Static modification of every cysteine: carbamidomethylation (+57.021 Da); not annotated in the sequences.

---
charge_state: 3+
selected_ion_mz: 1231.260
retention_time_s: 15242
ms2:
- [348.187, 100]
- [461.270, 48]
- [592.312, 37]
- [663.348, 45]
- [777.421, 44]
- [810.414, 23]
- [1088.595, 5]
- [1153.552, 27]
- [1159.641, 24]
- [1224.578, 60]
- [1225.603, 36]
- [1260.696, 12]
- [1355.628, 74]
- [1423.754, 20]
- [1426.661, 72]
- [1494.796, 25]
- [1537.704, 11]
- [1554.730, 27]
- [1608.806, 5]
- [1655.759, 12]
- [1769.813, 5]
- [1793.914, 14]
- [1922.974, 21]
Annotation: 348.187 [y4], 1355.628 [y13], 1426.661 [y14], 1224.578 [y12], 461.270 [y5], 663.348 [y7], 777.421 [b7], 592.312 [y6], 1554.730 [y15], 1153.552 [y11], 1494.796 [b14], 1159.641 [b11], 810.414 [y8], 1922.974 [b18], 1423.754 [b13], 1793.914 [b17], 1655.759 [y16], 1260.696 [b12], 1537.704 [y15-NH3], 1088.595 [b10], 1769.813 [y17]
Ranked matches:
1) GSLYVTRPTLATYANNAENTQAMADDLFAMIGSGK, 0.99
Elemental formula: C159H251N43O54S2; Matched intensity: 94%; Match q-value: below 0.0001; Protein: NADPH:quinone reductase (qor-I, Q88RQ7); Protein positions: 257-291; Order taken from the database: G1-R7, P8-L10, N15-A17, D25-L27, G32-K35

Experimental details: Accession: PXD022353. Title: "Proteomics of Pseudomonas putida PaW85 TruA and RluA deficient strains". Organism(s): Pseudomonas putida KT2440. Sample conditions: strain: PaW85 (KT2440 isogenic); material: whole cells; genotype: rluA deletion; medium: M9 glucose + casamino acids; time: mid-log phase. Protease for the digest: trypsin. Which instrument? LTQ Orbitrap XL.